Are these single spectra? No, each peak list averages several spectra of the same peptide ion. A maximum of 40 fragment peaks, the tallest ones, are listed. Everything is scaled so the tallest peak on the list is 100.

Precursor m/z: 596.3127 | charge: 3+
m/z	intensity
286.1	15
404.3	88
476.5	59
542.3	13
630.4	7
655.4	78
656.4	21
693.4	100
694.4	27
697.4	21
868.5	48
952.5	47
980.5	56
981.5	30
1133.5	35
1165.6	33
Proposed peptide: VAIYHAPDINAFATGAR
Probability correct: 0.90
Modifications: none; Monoisotopic mass: 1785.9162 Da; Intensity explained: 66%; Backbone bonds with an ion: 4 of 16; Protein: Protease HtpX (htpX, P23894); Organism: Escherichia coli
Peak labels:
286.1	15	y3-NH3
404.3	88	y4 or y8++
476.5	59	?
542.3	13	?
630.4	7	?
655.4	78	b6
656.4	21	b6 isotope
693.4	100	y7
694.4	27	y7 isotope
697.4	21	?
868.5	48	?
952.5	47	?
980.5	56	b9
981.5	30	b9 isotope
1133.5	35	?
1165.6	33	b11

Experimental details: The sample is from Escherichia coli. Fragmentation = HCD. MS2 resolution: low (0.5 m/z tolerance).